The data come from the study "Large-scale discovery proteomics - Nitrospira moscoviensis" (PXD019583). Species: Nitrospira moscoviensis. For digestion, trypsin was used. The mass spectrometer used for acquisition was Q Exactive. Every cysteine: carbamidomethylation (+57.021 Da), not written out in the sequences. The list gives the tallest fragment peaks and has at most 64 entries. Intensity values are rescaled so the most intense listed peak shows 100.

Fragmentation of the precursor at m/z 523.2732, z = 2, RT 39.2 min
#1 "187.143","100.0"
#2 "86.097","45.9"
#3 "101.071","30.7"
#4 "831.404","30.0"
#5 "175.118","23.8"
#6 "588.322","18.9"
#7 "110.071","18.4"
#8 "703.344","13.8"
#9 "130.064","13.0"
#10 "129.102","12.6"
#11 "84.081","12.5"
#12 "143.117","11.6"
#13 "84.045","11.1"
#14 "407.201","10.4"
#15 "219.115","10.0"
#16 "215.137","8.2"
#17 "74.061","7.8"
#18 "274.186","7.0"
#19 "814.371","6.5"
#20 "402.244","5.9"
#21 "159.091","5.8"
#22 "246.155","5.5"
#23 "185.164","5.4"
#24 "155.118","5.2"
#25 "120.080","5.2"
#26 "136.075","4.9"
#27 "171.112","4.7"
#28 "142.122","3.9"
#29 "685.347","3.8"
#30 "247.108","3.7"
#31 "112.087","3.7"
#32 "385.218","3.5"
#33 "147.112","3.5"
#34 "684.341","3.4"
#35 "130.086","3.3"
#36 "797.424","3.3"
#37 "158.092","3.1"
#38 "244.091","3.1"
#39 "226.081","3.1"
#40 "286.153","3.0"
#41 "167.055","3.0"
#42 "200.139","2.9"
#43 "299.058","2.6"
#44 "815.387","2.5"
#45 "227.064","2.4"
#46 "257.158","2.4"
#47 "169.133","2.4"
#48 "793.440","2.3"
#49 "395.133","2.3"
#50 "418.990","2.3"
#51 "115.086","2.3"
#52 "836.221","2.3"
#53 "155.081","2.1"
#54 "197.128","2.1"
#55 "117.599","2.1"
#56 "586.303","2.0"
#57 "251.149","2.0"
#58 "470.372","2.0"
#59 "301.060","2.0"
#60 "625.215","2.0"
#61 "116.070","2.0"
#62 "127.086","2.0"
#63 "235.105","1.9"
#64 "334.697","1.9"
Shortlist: {"TIQDWQVR": "almost certain"}
Modifications: none | Formula: C46H72N14O14 | Calculated monoisotopic mass: 1044.5352 Da | Explained intensity: 65% | Bond coverage: 6 of 7 | Source protein: Putative Heavy metal efflux pump, CzcA family, Acriflavine resistance protein B (NITMOv2_2410, A0A0K2GCY9) | Position in protein: 154-161 | Species: Nitrospira moscoviensis | Precursor neutral mass: 1044.532 Da | Residues the ladder does not order: T1-I2
Peak assignments:
ion	m/z
a1	74.061
imm. Q-NH3	84.045
imm. L/I	86.097
imm. Q	101.071
imm. R-NH3	112.087
y1-NH3	158.092
imm. W	159.091
y1	175.118
a2	187.143
b2-H2O	197.128
b2	215.137
QD internal	244.091
y2-NH3	257.158
y2	274.186
y4-NH3²⁺	286.153
y3-NH3	385.218
y3	402.244
y6-H2O²⁺	407.201
y4	588.322
y5	703.344
y6-NH3	814.371
y6	831.404